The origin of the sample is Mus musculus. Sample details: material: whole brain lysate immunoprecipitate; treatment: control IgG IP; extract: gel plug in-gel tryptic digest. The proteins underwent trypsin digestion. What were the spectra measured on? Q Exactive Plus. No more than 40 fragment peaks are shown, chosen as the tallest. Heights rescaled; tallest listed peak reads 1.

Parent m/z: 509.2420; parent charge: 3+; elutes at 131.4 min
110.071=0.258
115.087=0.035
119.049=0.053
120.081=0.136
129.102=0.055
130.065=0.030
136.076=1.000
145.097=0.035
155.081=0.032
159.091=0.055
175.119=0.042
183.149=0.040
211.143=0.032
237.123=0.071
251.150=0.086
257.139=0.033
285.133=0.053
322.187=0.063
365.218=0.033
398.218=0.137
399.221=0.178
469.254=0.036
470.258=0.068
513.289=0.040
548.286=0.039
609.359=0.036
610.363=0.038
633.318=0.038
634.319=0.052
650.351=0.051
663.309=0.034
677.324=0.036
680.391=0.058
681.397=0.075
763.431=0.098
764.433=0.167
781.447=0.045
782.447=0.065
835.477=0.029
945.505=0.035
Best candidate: [+26.0157]-HGIVEDWDLMER
How sure: 0.40
Ions assigned: y1 = 175.12, y4 = 548.29, y5 = 663.31, b6 = 677.32, immonium H = 110.07, immonium W = 159.09